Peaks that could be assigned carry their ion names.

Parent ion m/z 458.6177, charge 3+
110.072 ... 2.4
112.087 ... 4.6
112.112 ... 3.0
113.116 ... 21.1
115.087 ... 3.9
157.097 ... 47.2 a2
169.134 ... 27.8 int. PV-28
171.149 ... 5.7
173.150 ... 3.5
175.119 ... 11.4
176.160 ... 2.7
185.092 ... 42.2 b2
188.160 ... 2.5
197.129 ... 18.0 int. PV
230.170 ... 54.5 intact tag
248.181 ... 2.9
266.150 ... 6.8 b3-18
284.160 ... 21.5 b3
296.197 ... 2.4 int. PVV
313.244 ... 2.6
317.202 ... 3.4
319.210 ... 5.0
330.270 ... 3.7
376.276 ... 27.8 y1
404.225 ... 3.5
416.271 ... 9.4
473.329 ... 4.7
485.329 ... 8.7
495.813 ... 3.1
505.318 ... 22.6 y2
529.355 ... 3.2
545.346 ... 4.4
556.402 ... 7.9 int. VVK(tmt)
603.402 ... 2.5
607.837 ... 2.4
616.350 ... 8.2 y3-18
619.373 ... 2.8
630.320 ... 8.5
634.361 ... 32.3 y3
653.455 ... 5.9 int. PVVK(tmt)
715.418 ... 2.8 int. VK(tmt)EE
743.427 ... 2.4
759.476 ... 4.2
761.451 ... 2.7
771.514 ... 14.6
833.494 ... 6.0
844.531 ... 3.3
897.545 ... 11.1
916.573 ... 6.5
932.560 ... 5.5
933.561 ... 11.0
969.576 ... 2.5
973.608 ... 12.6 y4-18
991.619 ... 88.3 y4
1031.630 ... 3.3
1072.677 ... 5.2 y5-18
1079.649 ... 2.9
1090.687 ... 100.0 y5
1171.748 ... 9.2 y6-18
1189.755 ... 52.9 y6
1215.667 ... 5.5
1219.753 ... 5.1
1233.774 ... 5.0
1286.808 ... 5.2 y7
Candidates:
1) SPVVK(tmt)EEK(tmt), confident
PTMs: a TMT 6/10/11-plex tag on K5 and a TMT 6/10/11-plex tag on K8 | Calculated monoisotopic mass: 1372.8332 Da | Precursor error: -1.4 ppm | Explained intensity: 73% | Order not fixed by the main ion series: none

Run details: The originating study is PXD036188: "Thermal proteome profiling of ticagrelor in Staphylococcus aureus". The biological source of the sample is Staphylococcus aureus. Conditions of this sample: tmt mix: ticagrelor doses and temperatures (2D thermal proteome profiling). The digesting enzyme was trypsin. MS/MS acquired on Q Exactive.